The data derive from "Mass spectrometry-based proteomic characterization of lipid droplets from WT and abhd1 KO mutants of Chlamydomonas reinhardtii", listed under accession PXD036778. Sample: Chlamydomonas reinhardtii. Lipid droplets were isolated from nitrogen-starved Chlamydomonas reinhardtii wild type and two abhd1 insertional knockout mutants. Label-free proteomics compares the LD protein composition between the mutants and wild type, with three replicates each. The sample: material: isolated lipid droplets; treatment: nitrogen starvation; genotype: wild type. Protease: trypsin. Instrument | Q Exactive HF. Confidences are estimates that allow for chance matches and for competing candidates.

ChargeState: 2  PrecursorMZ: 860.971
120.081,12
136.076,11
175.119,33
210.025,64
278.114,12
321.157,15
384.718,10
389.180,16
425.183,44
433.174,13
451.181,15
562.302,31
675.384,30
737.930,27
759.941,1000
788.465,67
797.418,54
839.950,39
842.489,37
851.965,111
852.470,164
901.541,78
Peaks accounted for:
175.119 y1
562.302 y5
675.384 y6
788.465 y7
901.541 y8
759.941 y13^2+
451.181 b4
433.174 b4-H2O
851.965 prec-H2O^2+
852.470 prec-NH3^2+
120.081 imm F
First choice: SDFTVNRILIATTNR, probability 99%
Intensity explained: 83%
Precursor neutral mass: 1719.927 Da
Stretches of unproven order: S1-D2, F3-T4, V5-R7, A11-N14